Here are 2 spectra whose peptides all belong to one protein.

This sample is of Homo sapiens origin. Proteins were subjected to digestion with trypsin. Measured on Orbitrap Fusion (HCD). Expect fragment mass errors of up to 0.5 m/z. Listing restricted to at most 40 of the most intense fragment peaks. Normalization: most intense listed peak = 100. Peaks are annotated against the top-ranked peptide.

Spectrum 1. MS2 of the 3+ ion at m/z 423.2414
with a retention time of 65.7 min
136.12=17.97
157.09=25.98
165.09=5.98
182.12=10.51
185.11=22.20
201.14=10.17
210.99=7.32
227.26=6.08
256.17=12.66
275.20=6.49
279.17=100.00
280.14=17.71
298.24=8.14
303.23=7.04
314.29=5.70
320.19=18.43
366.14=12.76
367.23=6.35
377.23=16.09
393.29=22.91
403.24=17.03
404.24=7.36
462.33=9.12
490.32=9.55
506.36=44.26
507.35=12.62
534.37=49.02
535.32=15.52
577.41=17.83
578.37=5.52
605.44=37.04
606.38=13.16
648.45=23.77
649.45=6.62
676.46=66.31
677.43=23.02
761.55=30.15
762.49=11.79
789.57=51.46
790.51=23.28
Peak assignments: 136.12 [immonium Y], 182.12 [y1], 279.17 [y2], 320.19 [b2], 366.14 [y3], 393.29 [a3], 403.24 [b3-H2O], 506.36 [a4], 534.37 [b4], 535.32 [b4 isotope], 605.44 [b5], 606.38 [b5 isotope], 676.46 [b6], 677.43 [b6 isotope], 789.57 [b7], 790.51 [b7 isotope]
Peptide: RYTIAALLSPY
Confidence in the match: near certain

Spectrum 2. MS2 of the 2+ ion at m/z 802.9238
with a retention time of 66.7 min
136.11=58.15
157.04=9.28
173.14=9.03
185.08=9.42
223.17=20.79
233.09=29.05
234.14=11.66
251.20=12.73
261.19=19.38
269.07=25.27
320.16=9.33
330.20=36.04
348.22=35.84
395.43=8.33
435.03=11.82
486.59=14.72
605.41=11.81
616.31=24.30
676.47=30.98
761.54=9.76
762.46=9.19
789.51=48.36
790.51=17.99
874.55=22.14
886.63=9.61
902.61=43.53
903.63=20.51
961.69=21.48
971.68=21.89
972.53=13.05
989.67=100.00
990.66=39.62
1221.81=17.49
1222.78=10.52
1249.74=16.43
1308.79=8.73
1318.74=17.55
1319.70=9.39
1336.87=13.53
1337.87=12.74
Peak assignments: 136.11 [immonium Y], 251.20 [y2-H2O], 269.07 [y2], 320.16 [b2], 395.43 [b7++], 605.41 [b5], 616.31 [y5], 676.47 [b6], 761.54 [a7], 789.51 [b7], 790.51 [b7 isotope], 874.55 [a8], 902.61 [b8], 903.63 [b8 isotope], 971.68 [b9-H2O], 972.53 [b9-H2O isotope], 989.67 [b9], 990.66 [b9 isotope], 1249.74 [b11], 1308.79 [a12], 1318.74 [b12-H2O], 1319.70 [b12-H2O isotope], 1336.87 [b12], 1337.87 [b12 isotope]
Peptide: RYTIAALLSPYSYS
Confidence in the match: near certain

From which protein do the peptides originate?
Transthyretin (TTR, P02766).

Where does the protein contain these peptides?
RYTIAALLSPY (124-134), RYTIAALLSPYSYS (124-137).

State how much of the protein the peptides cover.
14 of the 147 residues, or 10%.